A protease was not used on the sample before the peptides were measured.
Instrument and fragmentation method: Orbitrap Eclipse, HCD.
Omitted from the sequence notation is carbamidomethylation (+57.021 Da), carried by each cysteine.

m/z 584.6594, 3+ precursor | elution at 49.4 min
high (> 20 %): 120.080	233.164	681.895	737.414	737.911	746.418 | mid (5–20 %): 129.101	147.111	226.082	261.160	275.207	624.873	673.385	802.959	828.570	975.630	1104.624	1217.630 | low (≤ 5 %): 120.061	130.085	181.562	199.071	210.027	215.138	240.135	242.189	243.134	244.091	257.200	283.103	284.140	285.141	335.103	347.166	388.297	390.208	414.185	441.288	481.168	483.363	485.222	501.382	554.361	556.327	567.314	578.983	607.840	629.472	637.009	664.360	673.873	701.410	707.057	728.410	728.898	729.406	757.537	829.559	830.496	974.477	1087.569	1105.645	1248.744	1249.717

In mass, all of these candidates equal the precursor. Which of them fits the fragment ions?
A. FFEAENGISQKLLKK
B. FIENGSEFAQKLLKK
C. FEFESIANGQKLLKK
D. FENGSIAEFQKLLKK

Option: B; peptide: FIENGSEFAQKLLKK.

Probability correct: 0.99
Annotation:
  746.418 y(13)^2+
  233.164 a(2)
  120.080 imm(F)
  737.911 y(13)-NH3^2+
  737.414 y(13)-H2O^2+
  681.895 y(12)^2+
  261.160 b(2)
  802.959 y(14)^2+
  624.873 y(11)^2+
  975.630 y(8)
  828.570 y(7)
  275.207 y(2)
  147.111 y(1)
  673.385 y(12)-NH3^2+
  578.983 prec-NH3^3+
  1248.744 y(11)
  501.382 y(4)
  130.085 y(1)-NH3
  388.297 y(3)
  243.134 int(IE)
  757.537 y(6)
  629.472 y(5)
  242.189 int(KL)
  257.200 y(2)-H2O
  390.208 b(3)